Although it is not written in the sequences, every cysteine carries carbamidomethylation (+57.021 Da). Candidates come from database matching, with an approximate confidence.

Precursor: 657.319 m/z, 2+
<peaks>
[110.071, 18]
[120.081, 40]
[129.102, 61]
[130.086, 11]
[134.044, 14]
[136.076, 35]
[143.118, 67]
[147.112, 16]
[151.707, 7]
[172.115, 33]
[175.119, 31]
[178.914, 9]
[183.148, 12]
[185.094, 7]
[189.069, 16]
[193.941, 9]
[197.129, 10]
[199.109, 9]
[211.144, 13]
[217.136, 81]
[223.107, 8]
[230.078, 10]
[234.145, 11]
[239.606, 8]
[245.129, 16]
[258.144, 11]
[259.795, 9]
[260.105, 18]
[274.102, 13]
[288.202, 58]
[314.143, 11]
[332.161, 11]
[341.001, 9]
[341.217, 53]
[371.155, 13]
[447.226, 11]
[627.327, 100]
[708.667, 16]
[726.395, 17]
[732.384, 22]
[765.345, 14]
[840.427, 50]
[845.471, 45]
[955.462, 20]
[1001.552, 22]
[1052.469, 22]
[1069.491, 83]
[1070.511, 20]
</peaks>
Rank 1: MLNDNVFAFSR, almost certain, 99%
Mods: none; Calculated mass: 1312.6234 Da; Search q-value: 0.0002; Stretches of unproven order: M1-L2, F7-F9
Peaks accounted for: 120.081 = imm. F, 175.119 = y1, 217.136 = a2, 245.129 = b2, 627.327 = y5, 726.395 = y6, 840.427 = y7, 955.462 = y8, 1052.469 = b9, 1069.491 = y9

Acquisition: The biological source of the sample is Apis mellifera. Proteins were proteolysed with trypsin. Acquired on Q Exactive.